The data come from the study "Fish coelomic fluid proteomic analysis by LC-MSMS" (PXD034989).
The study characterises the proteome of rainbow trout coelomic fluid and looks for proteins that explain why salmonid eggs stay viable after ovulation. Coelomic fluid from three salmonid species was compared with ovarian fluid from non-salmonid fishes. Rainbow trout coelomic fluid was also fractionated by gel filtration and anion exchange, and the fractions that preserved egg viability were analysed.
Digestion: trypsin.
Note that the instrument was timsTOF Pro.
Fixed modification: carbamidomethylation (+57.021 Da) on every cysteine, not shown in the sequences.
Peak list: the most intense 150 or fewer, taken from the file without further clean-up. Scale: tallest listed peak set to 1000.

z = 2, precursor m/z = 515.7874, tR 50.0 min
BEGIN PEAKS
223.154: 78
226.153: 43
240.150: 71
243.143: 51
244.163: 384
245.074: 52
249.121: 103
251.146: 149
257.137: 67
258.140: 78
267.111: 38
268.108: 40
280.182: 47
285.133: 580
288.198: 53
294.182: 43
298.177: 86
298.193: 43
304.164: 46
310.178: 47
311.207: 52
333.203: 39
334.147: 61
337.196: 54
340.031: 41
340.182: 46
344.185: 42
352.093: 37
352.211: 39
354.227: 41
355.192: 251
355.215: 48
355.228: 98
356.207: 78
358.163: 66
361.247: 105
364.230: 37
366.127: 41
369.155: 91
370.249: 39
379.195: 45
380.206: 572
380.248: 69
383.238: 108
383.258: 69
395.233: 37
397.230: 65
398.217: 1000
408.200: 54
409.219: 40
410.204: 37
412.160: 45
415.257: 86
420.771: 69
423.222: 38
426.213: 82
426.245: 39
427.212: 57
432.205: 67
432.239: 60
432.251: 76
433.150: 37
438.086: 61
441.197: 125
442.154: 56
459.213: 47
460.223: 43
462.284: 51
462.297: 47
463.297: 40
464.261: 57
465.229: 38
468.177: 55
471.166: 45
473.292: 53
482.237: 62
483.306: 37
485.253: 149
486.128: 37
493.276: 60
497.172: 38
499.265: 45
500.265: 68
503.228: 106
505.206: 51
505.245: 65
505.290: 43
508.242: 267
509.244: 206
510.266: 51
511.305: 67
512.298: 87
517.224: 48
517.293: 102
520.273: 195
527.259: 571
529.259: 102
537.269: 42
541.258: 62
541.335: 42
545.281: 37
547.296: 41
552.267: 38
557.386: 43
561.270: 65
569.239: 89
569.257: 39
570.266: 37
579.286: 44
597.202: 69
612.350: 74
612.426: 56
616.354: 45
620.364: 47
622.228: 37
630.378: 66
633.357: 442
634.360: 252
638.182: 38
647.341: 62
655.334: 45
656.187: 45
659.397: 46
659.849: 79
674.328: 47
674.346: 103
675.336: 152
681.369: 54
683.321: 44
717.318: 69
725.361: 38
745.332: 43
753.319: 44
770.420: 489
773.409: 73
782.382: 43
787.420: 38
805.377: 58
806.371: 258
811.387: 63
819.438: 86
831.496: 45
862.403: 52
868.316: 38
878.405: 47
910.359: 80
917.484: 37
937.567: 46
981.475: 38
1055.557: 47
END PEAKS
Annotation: 244.163: y2 | 520.273: y4 | 633.357: y5 | 770.420: y6 | 917.484: y7 | 398.217: b3 | 511.305: b4 | 787.420: b6 | 226.153: y2-H2O | 355.192: y3-H2O | 380.206: b3-H2O | 483.306: a4 | 527.259: internal HLFE | 545.281: internal FHLF | 634.360: y5 isotope
Top candidate: LFHLFEPK [90%]
Formula: C52H75N11O11 | Error: -4.4 ppm | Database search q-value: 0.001 | Precursor neutral mass: 1029.560 Da